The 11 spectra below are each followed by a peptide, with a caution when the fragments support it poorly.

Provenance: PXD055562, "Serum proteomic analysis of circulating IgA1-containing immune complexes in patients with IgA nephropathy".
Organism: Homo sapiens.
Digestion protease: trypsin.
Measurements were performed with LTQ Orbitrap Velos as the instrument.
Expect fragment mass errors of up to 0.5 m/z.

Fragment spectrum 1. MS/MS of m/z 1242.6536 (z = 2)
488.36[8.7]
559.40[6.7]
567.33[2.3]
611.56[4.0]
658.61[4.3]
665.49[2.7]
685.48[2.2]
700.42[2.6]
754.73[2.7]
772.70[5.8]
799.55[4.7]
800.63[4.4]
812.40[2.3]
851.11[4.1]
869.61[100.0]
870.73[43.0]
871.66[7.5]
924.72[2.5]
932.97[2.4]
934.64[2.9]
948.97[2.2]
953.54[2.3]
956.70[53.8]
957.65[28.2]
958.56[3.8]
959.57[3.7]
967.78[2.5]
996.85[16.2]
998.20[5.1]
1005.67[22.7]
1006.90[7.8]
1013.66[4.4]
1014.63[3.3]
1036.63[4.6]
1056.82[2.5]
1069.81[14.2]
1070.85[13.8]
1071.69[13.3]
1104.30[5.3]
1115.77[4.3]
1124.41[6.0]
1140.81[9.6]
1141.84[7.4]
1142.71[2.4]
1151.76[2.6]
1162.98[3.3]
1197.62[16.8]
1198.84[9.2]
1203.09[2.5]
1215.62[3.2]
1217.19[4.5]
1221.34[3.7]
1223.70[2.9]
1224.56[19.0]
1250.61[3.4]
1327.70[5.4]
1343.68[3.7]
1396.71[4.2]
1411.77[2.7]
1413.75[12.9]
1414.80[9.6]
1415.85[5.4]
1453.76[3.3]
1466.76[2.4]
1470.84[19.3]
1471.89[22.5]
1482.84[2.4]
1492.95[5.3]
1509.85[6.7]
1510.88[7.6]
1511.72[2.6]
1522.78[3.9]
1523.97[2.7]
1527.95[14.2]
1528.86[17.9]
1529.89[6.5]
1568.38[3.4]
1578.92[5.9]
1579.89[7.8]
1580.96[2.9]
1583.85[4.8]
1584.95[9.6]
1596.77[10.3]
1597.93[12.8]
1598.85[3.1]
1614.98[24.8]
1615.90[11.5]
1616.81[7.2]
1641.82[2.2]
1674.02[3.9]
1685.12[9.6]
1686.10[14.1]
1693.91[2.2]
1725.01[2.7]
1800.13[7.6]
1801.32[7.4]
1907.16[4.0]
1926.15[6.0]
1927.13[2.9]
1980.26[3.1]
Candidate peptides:
#1 VTASDPLDTLGSEGALSPGGVASLLR as its M+1 isotope | 90%
Elemental formula: C106H179N29O39; Monoisotopic mass: 2482.2915 Da; Matched intensity: 56%; Stretches of unproven order: V1-D5, P6-L7, T9-L10, S12-E13, S23-R26
Peak assignments:
y9 869.61
y10 956.70
y9 isotope 870.73
y10 isotope 957.65
b17 1614.98
y21^2+ 1005.67
y16 1470.84
y13 1197.62
y21-H2O^2+ 996.85
y11 1069.81
b16 1527.95
y15 1413.75
b17 isotope 1615.90
b17-H2O 1596.77
y12 1140.81
y18 1685.12
y4 488.36
y19 1800.13
y12 isotope 1141.84
y19 isotope 1801.32
b16-H2O 1509.85
y5 559.40
y8 772.70
b8 799.55
b10 1013.66
y6 658.61
b21-H2O 1907.16
b14 1343.68
b10 isotope 1014.63
b18-H2O 1693.91

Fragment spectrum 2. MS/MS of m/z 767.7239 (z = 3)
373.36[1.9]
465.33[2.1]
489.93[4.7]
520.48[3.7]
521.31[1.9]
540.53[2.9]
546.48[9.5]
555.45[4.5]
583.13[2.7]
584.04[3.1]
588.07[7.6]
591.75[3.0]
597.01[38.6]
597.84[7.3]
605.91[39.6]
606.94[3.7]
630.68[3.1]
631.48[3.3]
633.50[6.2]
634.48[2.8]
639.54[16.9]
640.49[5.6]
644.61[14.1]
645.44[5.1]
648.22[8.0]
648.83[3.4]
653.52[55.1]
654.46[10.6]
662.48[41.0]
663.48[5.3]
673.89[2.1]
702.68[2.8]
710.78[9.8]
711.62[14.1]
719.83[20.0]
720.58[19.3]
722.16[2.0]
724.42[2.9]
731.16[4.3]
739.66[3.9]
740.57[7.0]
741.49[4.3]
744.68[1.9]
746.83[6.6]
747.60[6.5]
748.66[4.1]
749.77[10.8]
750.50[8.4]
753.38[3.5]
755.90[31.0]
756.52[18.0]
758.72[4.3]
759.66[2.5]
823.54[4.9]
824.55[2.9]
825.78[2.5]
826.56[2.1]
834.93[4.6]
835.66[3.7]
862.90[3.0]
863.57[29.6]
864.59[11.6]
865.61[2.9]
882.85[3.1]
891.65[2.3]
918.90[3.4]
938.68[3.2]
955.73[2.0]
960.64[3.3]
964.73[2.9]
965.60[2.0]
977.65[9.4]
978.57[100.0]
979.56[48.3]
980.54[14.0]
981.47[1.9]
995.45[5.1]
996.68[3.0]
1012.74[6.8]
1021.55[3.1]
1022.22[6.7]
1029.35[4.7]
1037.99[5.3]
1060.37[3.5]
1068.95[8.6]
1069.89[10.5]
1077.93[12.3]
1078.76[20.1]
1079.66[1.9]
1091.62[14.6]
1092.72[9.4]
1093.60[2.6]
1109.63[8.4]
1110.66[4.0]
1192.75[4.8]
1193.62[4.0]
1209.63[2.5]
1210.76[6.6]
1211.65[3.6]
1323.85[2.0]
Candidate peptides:
#1 IRKEIFYELIDNDDEM[Oxidation]IK as its M+1 isotope | 85%
#2 IRKEIFYELIDN[Deamidated]DDEM[Oxidation]IK | 5%
Either deamidation, or the instrument picked a heavier isotope.
Elemental formula: C102H162N24O34S; Monoisotopic mass: 2299.1406 Da; Matched intensity: 16%; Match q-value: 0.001; Protein's organism: Homo sapiens; Stretches of unproven order: I1-L9, N12-I17
Peak assignments (best match):
b10^2+ 653.52
b9^2+ 597.01
b10-H2O^2+ 644.61
b17^2+ 1077.93
b11^2+ 710.78
b17-H2O^2+ or b17-NH3^2+ 1068.95
y8 995.45
b9 1192.75
b9 isotope 1193.62

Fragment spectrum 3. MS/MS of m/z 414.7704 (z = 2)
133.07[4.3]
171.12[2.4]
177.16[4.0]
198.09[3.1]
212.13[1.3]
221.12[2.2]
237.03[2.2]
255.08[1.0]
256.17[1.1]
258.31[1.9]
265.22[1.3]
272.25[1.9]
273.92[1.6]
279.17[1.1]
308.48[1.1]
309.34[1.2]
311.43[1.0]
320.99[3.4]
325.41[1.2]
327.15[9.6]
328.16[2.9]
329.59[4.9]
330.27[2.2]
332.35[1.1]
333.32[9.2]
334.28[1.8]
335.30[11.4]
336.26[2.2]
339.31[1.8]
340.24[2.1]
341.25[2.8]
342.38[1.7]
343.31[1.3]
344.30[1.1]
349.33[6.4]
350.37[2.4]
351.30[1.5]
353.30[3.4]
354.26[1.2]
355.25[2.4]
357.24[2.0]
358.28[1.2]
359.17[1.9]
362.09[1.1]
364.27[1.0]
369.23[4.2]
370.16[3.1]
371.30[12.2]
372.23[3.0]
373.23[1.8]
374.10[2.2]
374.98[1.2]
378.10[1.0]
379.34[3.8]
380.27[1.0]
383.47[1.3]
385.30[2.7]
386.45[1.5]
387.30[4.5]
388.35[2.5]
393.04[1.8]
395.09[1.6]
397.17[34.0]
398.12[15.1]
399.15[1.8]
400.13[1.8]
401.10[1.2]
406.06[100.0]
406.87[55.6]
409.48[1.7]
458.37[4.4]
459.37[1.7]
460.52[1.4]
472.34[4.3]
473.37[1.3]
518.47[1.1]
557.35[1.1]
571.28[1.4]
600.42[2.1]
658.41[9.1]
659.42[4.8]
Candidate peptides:
#1 KEAIVIR | 20%
#2 LGLSAIVR | 10%
#3 something else | 70%
More than one peptide fits the precursor and some of the fragments.
Peak assignments (best match):
precursor-H2O^2+ 406.06
y3 387.30
y3-H2O 369.23

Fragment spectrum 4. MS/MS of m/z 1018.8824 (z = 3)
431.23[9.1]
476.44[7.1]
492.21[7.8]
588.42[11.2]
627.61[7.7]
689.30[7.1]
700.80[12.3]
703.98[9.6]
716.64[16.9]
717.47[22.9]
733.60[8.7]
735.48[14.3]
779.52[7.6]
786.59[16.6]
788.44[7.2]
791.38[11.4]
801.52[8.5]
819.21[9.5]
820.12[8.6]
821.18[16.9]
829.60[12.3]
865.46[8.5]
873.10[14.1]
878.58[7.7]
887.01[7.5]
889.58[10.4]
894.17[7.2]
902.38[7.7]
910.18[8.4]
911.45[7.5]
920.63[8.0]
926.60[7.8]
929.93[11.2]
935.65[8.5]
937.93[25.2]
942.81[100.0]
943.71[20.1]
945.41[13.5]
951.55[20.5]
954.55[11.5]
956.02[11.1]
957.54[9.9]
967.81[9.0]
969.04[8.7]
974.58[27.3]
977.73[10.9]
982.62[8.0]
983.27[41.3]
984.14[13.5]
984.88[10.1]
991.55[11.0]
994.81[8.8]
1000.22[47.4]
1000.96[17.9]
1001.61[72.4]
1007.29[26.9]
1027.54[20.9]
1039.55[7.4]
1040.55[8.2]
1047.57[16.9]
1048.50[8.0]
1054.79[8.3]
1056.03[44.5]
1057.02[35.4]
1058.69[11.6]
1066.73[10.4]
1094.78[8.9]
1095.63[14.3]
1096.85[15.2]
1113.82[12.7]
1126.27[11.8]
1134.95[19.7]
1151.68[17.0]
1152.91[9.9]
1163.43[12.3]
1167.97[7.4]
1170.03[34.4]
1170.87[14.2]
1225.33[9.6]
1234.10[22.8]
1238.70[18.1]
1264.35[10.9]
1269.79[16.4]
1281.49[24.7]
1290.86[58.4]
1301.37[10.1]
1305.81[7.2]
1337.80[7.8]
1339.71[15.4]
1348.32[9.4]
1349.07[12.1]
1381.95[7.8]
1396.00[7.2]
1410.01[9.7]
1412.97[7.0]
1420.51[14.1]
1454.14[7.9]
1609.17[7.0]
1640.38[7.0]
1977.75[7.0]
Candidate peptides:
#1 FM[Oxidation]TLDPVSQ[Deamidated]DALPPKQNPQTLQLISKK | 15%
#2 FM[Oxidation]TLDPVSQDALPPKQ[Deamidated]NPQTLQLISKK | 10%
#3 something else | 75%
Positional isomers that this scan does not fully resolve.
Peak assignments (best match):
b23^2+ 1290.86
b21^2+ 1170.03
b22^2+ 1234.10
b10 1151.68
y6 or b13^2+ 716.64
y11 1269.79
b20^2+ 1113.82
y7 or b15^2+ 829.60
y9 1058.69
y5 588.42
b22-H2O^2+ 1225.33
y9-H2O 1040.55
y26^2+ 1454.14
b25-H2O^2+ 1381.95
y21^2+ 1167.97

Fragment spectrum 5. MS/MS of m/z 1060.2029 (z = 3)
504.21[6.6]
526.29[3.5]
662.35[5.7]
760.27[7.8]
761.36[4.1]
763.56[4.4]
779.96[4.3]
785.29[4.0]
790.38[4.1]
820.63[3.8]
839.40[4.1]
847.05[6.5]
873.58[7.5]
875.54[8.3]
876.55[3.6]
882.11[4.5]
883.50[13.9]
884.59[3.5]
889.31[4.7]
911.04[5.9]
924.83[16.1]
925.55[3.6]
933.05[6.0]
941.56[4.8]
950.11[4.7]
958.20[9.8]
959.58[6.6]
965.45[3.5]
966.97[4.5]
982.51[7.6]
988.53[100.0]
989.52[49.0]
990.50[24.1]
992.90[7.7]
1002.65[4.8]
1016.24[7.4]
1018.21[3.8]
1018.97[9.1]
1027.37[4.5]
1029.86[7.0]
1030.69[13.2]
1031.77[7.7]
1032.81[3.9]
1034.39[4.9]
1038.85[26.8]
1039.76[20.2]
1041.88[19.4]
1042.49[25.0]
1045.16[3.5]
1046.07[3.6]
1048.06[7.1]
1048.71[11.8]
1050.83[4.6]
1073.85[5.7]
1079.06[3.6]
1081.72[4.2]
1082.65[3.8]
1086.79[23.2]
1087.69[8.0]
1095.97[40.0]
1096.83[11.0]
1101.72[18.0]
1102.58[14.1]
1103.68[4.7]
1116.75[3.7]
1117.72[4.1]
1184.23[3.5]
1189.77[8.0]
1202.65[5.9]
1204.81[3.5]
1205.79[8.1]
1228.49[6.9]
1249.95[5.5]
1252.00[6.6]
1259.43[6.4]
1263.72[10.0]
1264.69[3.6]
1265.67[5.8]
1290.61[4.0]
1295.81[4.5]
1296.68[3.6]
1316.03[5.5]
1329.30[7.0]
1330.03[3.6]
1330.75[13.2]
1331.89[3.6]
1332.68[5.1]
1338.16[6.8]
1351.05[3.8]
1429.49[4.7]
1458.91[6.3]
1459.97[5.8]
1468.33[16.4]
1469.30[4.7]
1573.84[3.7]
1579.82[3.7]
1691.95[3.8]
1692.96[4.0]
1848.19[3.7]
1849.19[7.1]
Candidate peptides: unassigned

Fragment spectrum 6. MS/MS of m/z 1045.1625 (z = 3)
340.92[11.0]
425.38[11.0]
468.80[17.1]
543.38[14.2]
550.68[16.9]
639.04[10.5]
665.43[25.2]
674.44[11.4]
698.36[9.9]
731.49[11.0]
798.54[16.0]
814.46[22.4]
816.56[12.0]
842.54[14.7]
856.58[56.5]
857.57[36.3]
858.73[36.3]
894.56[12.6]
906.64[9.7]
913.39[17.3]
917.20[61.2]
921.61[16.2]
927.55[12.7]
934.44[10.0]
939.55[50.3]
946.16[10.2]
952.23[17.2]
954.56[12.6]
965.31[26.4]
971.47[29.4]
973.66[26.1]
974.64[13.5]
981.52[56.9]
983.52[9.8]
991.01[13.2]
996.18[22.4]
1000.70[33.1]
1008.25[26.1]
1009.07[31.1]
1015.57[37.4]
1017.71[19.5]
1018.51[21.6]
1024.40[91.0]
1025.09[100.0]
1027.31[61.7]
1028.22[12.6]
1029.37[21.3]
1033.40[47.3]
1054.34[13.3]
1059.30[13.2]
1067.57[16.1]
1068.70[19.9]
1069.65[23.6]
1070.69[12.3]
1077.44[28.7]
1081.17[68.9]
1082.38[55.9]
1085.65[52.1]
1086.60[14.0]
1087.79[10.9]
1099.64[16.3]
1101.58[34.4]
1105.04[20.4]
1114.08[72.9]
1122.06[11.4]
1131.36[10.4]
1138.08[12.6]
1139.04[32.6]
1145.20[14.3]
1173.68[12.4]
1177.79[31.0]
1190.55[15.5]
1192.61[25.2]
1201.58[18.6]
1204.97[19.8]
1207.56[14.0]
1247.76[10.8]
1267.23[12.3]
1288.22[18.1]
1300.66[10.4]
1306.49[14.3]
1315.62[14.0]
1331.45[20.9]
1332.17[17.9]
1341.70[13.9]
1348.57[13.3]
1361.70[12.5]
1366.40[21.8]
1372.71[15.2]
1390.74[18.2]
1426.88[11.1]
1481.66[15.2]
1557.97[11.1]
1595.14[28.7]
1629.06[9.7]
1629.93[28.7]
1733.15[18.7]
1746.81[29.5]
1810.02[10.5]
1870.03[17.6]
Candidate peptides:
#1 LQETSNWLLSQQQ[Deamidated]ADGSFQDPC[Carbamidomethyl]PVLDR | 45%
#2 LQETSNWLLSQQ[Deamidated]QADGSFQDPC[Carbamidomethyl]PVLDR | 25%
#3 LQETSN[Deamidated]WLLSQQQADGSFQDPC[Carbamidomethyl]PVLDR | 10%
#4 LQETSNWLLSQQQADGSFQDPC[Carbamidomethyl]PVLDR as its M+1 isotope | 5%
Protein's organism: Homo sapiens
Peak assignments (best match):
y18^2+ 1025.09
y16^2+ 917.20
y17^2+ 981.52
y7 856.58
b9 1085.65
y7 isotope 857.57
b18-H2O^2+ 1009.07
y8 971.47
b24^2+ 1366.40
b9-NH3 1068.70
y12 1390.74
y22^2+ 1288.22
y9 1099.64
b9-H2O 1067.57
y12-H2O 1372.71
b9 isotope 1086.60
y11-H2O 1315.62
y20^2+ 1138.08
b8-H2O or y8-NH3 954.56
b13 1557.97
b11 1300.66

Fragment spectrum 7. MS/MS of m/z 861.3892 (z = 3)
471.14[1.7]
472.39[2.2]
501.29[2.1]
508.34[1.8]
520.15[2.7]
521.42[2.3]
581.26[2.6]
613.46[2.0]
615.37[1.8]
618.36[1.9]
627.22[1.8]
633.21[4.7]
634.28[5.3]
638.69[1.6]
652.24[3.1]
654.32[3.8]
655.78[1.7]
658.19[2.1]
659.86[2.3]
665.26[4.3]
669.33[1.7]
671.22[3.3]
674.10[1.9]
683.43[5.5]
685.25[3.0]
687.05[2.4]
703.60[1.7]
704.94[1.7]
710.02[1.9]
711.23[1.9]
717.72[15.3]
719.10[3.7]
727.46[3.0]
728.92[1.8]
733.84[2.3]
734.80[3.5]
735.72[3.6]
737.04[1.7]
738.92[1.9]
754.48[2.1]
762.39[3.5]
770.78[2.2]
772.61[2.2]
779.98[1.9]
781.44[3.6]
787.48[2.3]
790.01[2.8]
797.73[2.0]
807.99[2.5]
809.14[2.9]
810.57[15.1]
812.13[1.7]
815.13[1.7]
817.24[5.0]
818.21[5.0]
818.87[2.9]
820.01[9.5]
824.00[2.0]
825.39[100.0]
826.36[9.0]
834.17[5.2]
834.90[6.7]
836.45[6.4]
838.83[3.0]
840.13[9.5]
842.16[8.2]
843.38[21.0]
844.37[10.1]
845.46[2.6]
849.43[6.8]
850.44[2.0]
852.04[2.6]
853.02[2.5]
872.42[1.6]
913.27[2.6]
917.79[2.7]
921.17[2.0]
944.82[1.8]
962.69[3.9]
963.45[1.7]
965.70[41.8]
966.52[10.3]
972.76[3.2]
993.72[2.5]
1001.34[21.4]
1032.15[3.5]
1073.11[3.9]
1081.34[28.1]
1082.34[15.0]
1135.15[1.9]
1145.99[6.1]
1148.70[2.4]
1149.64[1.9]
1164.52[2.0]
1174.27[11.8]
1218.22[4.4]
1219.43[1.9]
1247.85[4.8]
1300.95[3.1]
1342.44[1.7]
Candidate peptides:
#1 M[Oxidation]SGEC[Carbamidomethyl]APN[Deamidated]VSVSVSTSHTTISGGGSR | 90%
Elemental formula: C101H168N32O43S2; Monoisotopic mass: 2581.1384 Da; Matched intensity: 27%; Protein's organism: Homo sapiens; Stretches of unproven order: M1-S2, P7-V9, S10-V11, S12-T19, S21-R26
Peak assignments:
y20^2+ 965.70
y22^2+ 1081.34
y21^2+ 1001.34
y15^2+ 717.72
y17^2+ 810.57
y24^2+ 1174.27
y23^2+ 1145.99
y7 633.21
b6 652.24
y6 520.15
b5 581.26

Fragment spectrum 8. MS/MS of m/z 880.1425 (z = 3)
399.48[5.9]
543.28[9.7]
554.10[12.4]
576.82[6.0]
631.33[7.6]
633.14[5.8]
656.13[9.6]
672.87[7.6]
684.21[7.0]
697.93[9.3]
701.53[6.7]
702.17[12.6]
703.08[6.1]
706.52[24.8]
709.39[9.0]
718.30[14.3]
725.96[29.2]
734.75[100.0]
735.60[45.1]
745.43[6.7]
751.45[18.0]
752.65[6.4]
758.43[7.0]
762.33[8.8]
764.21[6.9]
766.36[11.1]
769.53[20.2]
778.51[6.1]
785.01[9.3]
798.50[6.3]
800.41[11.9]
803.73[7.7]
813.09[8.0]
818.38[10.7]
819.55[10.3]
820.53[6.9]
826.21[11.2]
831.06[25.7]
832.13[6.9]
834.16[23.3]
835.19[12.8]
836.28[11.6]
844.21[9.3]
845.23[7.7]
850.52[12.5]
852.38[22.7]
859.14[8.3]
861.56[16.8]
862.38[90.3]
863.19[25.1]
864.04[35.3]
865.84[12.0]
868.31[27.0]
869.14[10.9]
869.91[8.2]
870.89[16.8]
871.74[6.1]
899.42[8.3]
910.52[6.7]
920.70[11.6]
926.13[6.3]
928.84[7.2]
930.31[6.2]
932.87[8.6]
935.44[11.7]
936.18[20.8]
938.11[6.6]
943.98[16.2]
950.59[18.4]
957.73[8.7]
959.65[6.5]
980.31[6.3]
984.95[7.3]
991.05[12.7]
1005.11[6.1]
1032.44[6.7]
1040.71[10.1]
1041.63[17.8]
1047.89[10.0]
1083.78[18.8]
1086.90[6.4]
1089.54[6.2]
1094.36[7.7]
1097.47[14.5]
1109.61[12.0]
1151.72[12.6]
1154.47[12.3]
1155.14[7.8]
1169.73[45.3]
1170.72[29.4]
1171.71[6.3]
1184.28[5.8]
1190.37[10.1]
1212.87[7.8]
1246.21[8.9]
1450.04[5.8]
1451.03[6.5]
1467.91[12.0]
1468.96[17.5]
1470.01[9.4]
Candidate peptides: none found

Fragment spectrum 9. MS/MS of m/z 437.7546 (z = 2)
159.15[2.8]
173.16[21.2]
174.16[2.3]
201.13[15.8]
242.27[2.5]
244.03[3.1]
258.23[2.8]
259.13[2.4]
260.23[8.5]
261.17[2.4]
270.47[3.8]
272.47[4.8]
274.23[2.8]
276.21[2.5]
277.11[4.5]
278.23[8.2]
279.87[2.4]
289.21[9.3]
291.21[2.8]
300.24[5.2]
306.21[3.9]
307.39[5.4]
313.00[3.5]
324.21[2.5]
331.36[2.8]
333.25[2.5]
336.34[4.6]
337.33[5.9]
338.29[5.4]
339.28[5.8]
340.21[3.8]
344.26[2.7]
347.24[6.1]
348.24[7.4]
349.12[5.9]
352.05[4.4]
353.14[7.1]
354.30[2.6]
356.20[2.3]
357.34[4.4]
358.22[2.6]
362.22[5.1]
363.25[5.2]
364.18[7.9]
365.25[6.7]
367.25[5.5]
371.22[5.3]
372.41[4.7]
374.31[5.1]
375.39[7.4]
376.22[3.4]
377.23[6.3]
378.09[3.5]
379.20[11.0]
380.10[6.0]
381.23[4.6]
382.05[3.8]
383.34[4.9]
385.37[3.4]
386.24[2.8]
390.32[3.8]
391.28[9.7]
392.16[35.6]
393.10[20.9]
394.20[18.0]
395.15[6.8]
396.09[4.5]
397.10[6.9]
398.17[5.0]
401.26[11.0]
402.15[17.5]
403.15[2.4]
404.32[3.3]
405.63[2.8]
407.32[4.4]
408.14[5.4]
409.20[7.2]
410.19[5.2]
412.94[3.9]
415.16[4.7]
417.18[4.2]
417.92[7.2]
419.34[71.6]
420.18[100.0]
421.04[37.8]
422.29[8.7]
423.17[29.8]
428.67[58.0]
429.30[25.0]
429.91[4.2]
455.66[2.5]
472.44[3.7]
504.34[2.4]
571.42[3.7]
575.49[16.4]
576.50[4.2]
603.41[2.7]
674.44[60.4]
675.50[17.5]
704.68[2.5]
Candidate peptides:
#1 TVAVRTLD | 45%
#2 something else | 55%
Peak assignments:
y6 674.44
precursor-H2O^2+ 428.67
a2 173.16
y6 isotope 675.50
b2 201.13
y3 348.24
y5 603.41
y4 504.34

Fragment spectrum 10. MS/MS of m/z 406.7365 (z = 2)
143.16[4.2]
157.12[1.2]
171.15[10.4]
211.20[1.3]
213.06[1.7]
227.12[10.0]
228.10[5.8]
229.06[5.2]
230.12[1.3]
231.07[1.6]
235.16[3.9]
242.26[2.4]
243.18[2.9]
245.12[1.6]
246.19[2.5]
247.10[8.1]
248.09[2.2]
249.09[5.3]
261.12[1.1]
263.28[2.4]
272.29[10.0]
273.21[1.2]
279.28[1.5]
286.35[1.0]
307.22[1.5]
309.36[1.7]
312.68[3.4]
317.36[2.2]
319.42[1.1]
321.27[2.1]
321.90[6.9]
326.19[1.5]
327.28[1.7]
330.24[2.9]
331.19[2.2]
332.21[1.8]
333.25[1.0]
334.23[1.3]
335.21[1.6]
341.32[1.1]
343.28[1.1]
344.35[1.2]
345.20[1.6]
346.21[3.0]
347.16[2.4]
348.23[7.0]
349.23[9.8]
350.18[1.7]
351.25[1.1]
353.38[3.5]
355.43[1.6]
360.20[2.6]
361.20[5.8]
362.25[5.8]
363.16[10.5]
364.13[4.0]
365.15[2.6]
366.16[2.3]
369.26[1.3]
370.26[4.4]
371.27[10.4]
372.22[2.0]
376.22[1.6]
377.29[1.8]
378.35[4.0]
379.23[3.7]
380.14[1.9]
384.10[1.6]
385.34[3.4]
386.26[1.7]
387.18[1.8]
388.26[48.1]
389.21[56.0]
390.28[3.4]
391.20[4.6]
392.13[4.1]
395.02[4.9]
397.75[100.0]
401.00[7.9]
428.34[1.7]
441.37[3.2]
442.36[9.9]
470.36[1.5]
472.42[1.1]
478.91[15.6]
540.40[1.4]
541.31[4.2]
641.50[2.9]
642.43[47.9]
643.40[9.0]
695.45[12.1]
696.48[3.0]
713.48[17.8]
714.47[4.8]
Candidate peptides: unidentified

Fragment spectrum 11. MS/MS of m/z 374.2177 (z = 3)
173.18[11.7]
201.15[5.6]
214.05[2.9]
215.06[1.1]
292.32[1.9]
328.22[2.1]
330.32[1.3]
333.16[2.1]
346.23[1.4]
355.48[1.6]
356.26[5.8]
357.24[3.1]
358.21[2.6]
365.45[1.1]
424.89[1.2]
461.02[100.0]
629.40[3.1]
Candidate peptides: no peptide assigned